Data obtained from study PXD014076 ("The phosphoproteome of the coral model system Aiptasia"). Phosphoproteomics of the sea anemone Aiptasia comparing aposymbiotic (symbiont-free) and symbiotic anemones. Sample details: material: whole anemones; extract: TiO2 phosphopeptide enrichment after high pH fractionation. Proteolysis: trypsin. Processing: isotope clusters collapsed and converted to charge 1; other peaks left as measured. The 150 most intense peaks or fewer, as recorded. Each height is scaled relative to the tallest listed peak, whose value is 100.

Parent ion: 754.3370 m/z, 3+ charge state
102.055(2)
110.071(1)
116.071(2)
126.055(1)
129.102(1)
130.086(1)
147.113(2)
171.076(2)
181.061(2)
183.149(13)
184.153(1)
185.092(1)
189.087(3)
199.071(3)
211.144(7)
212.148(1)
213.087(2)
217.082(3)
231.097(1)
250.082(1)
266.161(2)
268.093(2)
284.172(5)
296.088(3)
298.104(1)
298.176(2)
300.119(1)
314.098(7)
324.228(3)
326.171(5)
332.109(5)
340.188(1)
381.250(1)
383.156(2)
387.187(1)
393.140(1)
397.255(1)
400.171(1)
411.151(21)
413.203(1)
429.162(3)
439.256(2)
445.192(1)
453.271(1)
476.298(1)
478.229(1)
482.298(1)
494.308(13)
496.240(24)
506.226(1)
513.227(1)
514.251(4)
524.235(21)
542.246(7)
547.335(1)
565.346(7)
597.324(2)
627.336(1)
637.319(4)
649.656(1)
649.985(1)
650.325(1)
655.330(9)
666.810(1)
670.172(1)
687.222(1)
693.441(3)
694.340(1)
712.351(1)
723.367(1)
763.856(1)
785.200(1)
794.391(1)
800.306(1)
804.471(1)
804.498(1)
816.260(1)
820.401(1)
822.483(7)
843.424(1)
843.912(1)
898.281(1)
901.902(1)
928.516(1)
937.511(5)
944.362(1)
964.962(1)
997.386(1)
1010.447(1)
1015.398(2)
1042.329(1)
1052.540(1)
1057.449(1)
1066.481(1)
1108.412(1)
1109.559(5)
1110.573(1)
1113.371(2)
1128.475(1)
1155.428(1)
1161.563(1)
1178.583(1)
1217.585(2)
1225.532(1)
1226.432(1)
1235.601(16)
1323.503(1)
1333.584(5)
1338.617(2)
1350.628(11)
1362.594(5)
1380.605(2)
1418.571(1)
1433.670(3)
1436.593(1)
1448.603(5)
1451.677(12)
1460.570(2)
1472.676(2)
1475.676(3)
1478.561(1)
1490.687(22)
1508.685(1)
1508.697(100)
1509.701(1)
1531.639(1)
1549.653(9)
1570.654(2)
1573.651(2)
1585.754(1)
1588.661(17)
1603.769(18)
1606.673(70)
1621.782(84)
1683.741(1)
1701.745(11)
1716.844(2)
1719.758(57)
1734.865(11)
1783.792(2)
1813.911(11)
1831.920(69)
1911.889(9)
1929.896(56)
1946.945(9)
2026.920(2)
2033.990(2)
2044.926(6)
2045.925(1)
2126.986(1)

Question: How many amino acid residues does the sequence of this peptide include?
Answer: 21 residues long.

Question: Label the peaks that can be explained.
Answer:
* 147.113 = y1 +K
* 284.172 = y2 +H
* 397.255 = y3 +L
* 494.308 = y4 +P
* 565.346 = y5 +A
* 693.441 = y6 +K
* 822.483 = y7 +E
* 937.511 = y8 +D
* 1052.540 = y9 +D
* 1109.559 = y10 +G
* 1333.584 = y12 +GS[Phospho]
* 1448.603 = y13 +D
* 1549.653 = y14 +T
* 1606.673 = y15 +G
* 1719.758 = y16 +L
* 1929.896 = y18 +PI
* 2044.926 = y19 +D
* 1066.481 = y20^2 +S
* 217.082 = b2 +ES
* 332.109 = b3 +D
* 429.162 = b4 +P
* 542.246 = b5 +I
* 655.330 = b6 +L
* 712.351 = b7 +G
* 129.102 = y1-18
* 130.086 = y1-17
* 266.161 = y2-18
* 476.298 = y4-18
* 804.471 = y7-18
* 1178.583 = y11-98
* 1235.601 = y12-98
* 1350.628 = y13-98
* 1451.677 = y14-98
* 1531.639 = y14-18
* 1508.697 = y15-98
* 1588.661 = y15-18
* 1621.782 = y16-98
* 1701.745 = y16-18
* 1734.865 = y17-98
* 1831.920 = y18-98
* 1911.889 = y18-18
* 1946.945 = y19-98
* 2026.920 = y19-18
* 2033.990 = y20-98
* 199.071 = b2-18
* 314.098 = b3-18
* 411.151 = b4-18
* 524.235 = b5-18
* 637.319 = b6-18
* 694.340 = b7-18
* 102.055 = a1
* 189.087 = a2
* 514.251 = a5
* 627.336 = a6
* 183.149 = internal-PI-28
* 185.092 = internal-DP-28
* 211.144 = internal-PI
* 213.087 = internal-DP
* 300.119 = internal-SDP
* 324.228 = internal-PIL
* 326.171 = internal-DPI
* 381.250 = internal-PILG
* 387.187 = internal-LGTD
* 413.203 = internal-SDPI
* 439.256 = internal-DPIL
* 482.298 = internal-PILGT
* 597.324 = internal-PILGTD
* 110.071 = imm. H
* 184.153 = internal-PI-28 isotope
* 212.148 = internal-PI isotope
* 1509.701 = y15-98 isotope
* 2045.925 = y19 isotope

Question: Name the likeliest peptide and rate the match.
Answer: ESDPILGTDGS[Phospho]GDDEKAPLHK
Match confidence: confident, 99%
Next best: n/a

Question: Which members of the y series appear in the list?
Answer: y1, y2, y3, y4, y5, y6, y7, y8, y9, y10, y12, y13, y14, y15, y16, y18, y19 and y20.